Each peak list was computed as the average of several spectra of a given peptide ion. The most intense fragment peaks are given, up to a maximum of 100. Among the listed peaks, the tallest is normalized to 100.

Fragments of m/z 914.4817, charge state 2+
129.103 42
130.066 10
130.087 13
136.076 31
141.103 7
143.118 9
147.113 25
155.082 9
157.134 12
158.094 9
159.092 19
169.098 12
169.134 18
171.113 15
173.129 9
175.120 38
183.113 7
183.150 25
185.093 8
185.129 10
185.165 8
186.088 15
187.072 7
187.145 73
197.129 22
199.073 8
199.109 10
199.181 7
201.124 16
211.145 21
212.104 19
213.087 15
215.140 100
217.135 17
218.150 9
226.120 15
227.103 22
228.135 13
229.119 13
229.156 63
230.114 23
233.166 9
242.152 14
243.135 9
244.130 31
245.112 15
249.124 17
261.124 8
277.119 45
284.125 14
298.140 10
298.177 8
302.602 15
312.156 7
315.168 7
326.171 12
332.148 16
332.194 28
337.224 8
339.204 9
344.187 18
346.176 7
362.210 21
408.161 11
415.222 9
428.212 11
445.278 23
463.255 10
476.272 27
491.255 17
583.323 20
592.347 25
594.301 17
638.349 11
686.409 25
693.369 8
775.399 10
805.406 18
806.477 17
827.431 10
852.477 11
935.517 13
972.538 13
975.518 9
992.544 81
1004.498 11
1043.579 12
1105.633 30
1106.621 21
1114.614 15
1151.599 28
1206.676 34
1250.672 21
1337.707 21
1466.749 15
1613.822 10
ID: TLFEMTLGETLFLNAK (near certain, 99%)
Mods: none | Theoretical neutral mass: 1826.9488 Da | Share of listed intensity explained: 41% | Species: Escherichia coli
Ion assignments: y1+ 147.11 | y2+ 218.15 | y3+ 332.19 | y4+ 445.28 | y5+ 592.35 | y7+ 806.48 | y8+ 935.52 | y9+ 992.54 | y10+ 1105.63 | y11+ 1206.68 | y12+ 1337.71 | y13+ 1466.75 | y14+ 1613.82 | b2+ 215.14 | b3+ 362.21 | b4+ 491.26 | y1-H2O+ 129.10 | y1-NH3+ 130.09 | y2-NH3+ 201.12 | y3-NH3+ 315.17 | y9-NH3+ 975.52 | b2-H2O+ 197.13 | a2+ 187.15 | a4+ 463.26 | internal ETL-H2O 326.17 | internal ETL 344.19 | internal MTL 346.18 | internal FEM 408.16 | y10+ isotope 1106.62

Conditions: Taxon: Escherichia coli. Fragmentation was done with HCD.